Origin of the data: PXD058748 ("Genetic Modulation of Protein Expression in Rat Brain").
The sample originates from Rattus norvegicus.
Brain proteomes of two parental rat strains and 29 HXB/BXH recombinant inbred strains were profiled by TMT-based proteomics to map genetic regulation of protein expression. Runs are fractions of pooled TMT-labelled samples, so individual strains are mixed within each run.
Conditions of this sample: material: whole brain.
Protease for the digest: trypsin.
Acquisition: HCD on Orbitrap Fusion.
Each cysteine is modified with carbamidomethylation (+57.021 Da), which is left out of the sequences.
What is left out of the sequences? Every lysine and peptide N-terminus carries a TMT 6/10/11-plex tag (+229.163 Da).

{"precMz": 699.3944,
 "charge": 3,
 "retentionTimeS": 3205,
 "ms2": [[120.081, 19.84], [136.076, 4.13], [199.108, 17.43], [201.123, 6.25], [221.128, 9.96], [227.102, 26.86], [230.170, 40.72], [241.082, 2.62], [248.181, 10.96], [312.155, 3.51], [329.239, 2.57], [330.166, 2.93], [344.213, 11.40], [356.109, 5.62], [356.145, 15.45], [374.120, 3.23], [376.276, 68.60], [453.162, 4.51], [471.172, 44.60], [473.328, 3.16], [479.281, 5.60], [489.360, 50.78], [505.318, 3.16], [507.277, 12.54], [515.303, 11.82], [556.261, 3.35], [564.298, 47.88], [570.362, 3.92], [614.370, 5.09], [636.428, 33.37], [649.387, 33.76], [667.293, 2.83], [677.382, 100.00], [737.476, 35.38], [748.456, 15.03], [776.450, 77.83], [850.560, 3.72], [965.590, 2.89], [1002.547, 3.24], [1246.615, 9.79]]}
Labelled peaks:
ion	m/z
y1 +K	376.276
y2 +I	489.360
y3 +F	636.428
y4 +T	737.476
y5 +I	850.560
y6 +D	965.590
b1 +N	344.213
b2 +Y	507.277
b3 +G	564.298
b4 +L	677.382
b5 +V	776.450
b7 +PE	1002.547
b9 +ED	1246.615
a2	479.281
a4	649.387
a5	748.456
PE-CO internal	199.108
PE internal	227.102
DIT-H2O internal	312.155
DIT internal	330.166
EED-H2O internal	356.109
PEE internal	356.145
EED internal	374.120
PEED internal	471.172
imm F	120.081
imm Y	136.076
tag ion	230.170
Candidate: NYGLVPEEDITFIK
Confidence: firm
Competing matches: none
PTMs: only the fixed ones
Molecular formula: C92[13C]8H156N18[15N]2O28
Mass error: +0.3 ppm
Source protein: Deoxynucleoside triphosphate triphosphohydrolase SAMHD1 (Samhd1, D3Z898)
Residues whose order the peaks leave open: P6-E7